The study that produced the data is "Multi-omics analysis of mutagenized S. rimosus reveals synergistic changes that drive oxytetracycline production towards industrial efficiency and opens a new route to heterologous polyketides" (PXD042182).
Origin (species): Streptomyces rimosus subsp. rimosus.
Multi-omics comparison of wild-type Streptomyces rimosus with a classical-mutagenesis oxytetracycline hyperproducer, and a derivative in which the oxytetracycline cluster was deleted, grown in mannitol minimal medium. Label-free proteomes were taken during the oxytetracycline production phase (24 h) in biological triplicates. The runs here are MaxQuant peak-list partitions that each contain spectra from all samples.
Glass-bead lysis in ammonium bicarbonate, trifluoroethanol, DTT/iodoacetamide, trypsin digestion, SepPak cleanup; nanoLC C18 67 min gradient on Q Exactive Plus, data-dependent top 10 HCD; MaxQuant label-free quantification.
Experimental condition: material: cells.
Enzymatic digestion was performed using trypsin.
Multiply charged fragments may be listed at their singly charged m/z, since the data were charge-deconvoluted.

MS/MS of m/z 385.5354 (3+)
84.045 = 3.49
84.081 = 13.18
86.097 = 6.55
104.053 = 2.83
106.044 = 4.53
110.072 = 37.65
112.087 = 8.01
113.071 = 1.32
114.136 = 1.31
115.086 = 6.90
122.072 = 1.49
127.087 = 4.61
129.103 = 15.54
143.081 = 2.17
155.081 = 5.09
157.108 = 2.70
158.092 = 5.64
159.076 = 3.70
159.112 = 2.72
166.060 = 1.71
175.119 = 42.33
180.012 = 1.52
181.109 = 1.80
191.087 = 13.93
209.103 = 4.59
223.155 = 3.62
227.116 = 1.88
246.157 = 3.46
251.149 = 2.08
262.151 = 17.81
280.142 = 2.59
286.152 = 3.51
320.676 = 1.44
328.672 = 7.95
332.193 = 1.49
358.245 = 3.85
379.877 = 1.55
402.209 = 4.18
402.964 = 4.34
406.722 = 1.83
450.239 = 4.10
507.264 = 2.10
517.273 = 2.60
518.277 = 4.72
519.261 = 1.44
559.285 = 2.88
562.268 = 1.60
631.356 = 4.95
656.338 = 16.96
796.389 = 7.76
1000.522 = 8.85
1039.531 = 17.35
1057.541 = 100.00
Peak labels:
175.12	y1 +R
262.15	y2 +S
559.29	y5 +PAE
280.14	y5 2+
656.34	y6 +P
328.67	y6 2+
406.72	y7 2+ +R
450.24	y8 2+ +S
1000.52	y9 +T
1057.54	y10 +G
155.08	b2 +PG
157.11	y1-H2O
158.09	y1-NH3
1039.53	y10-H2O
127.09	a2
159.08	GT internal
402.21	GTSR internal
84.05	E-H2O immonium
112.09	R-NH3 immonium
Assignment: PGTSRPPAESR, confident
PTMs: none
Chemical formula: C47H79N17O17
Error: +0.3 ppm
Bond coverage: 8 of 10
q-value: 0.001
Species: Streptomyces rimosus
Measured neutral mass: 1153.584 Da
Order not shown by the fragments: P7-E9